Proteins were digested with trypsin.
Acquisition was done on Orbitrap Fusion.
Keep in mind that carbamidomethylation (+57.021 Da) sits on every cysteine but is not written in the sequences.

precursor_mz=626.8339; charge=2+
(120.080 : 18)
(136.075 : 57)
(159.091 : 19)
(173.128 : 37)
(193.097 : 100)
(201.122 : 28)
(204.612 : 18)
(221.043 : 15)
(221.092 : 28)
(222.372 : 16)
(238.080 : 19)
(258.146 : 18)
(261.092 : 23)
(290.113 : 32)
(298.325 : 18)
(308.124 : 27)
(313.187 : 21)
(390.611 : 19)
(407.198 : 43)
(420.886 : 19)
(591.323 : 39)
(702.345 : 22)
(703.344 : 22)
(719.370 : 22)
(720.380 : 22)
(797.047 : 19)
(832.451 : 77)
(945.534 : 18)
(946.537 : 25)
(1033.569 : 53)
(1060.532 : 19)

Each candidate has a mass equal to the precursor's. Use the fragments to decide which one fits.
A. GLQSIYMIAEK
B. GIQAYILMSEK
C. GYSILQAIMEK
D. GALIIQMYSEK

Result: C, GYSILQAIMEK. Matches among the b and y ions: 1 for A, 0 for B, 7 for C and 0 for D.

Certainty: 99%
Matched peaks: 136.075 (imm Y), 173.128 (int. SI-CO), 193.097 (a2), 201.122 (int. SI), 221.092 (b2), 258.146 (y2-H2O), 261.092 (int. ME), 290.113 (b3-H2O), 308.124 (b3), 313.187 (int. LQA), 407.198 (y3), 591.323 (y5), 702.345 (y6-NH3), 719.370 (y6), 832.451 (y7), 945.534 (y8)